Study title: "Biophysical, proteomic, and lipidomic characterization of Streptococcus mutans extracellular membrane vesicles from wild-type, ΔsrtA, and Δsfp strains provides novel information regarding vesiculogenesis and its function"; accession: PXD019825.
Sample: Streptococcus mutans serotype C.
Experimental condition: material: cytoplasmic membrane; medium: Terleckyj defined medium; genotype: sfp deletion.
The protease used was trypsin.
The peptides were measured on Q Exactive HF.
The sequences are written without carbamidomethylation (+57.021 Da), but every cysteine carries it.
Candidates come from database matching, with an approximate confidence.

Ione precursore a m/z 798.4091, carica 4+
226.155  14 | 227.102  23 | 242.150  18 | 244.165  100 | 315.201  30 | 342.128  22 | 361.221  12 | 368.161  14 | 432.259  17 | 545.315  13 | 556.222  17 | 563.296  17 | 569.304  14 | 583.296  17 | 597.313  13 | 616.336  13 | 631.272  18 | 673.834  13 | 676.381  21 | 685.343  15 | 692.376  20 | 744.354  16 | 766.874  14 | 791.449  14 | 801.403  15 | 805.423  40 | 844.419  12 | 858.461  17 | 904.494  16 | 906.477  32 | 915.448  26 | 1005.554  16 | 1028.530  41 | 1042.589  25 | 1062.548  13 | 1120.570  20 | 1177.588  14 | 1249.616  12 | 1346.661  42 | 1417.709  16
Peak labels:
244.165 y2 +PK
315.201 y3 +A
545.315 y5 +MV
692.376 y6 +F
791.449 y7 +V
906.477 y8 +D
1005.554 y9 +V
1120.570 y10 +D
1249.616 y11 +E
1346.661 y12 +P
673.834 y12^2+
1417.709 y13 +A
242.150 b3 +ALG
597.313 b6 +FAH
801.403 b8 +GF
915.448 b9 +N
1028.530 b10 +I
583.296 b11^2+ +H
685.343 b13^2+ +FG
766.874 b14^2+ +Y
226.155 y2-H2O
227.102 int PE
342.128 int PED
368.161 int FGY
556.222 int PEDVD
Hits:
* ALGFAHGFNIHFGYIKAPEDVDVFMVAPK (confidence 0.99)
Mods: none; Elemental formula: C152H220N36O38S; Theoretical neutral mass: 3189.6110 Da; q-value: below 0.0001; Protein's organism: Streptococcus mutans; Observed mass: 3189.607 Da; Order not shown by the fragments: A1-G3, F4-H6, G7-F8, F12-G13, I15-K16, M25-V26, P28-K29
Likely also present: IMEQEIPEVFDGTVEIMSVAR [z=3] - y4 432.259, y5 563.296, b5 631.272, y6 676.381, b6 744.354, y7 805.423, y8 904.494, y11 1177.588